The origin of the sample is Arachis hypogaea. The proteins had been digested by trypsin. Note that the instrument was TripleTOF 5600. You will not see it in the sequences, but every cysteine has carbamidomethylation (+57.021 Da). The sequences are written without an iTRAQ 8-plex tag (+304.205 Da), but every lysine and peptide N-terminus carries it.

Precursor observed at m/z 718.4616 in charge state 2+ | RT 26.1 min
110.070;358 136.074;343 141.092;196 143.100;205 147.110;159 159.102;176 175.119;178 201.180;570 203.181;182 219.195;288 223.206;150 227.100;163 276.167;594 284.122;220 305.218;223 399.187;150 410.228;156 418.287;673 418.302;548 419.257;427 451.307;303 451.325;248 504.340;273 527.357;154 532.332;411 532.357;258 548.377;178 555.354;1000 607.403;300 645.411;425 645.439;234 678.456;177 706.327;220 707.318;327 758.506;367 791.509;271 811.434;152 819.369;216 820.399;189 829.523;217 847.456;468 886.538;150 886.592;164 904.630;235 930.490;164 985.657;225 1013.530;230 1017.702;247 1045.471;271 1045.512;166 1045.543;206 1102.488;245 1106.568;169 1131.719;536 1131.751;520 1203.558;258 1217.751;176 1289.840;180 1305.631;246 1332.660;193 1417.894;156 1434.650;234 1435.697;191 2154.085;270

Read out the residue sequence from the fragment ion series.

Since the precursor at m/z 718.4616 has charge 2+, its neutral mass is 1434.909 Da.

Series: y; read from: C-terminus; start: water plus a proton (19.018):
y1 451.325: +432.307 = K(+304.21)
y3 607.403: +156.078 = a gap that fits G + V (order open)
y4 678.456: +71.053 = A
y6 904.630: +226.174 = a mass that would fit L/I + L/I
y7 1017.702: +113.072 = L/I
The last y ion falls 418.21 short of MH+, which corresponds to N with the terminal +304.21

b-ion ladder, read starting at the N-terminus, from a single proton (1.007):
b1 419.257: +418.250 = N with the terminal +304.21
b2 532.332: +113.075 = L/I
b3 645.411: +113.079 = L/I
b4 758.506: +113.095 = L/I

Combined: NLLLA(156.078 Da)K. These steps give only the mass of each gap. Read L as L or I.

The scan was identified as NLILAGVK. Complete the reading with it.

The gap of 156.078 is GV, calculated 156.090.
Total: 1434.938 Da calculated, 1434.909 Da from the precursor.

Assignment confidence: probable
Marked peaks:
b1 419.257
y1 451.325
a2 504.340
b2 532.332
y3 607.403
b3 645.411
y4 678.456
b4 758.506
y6 904.630
y7 1017.702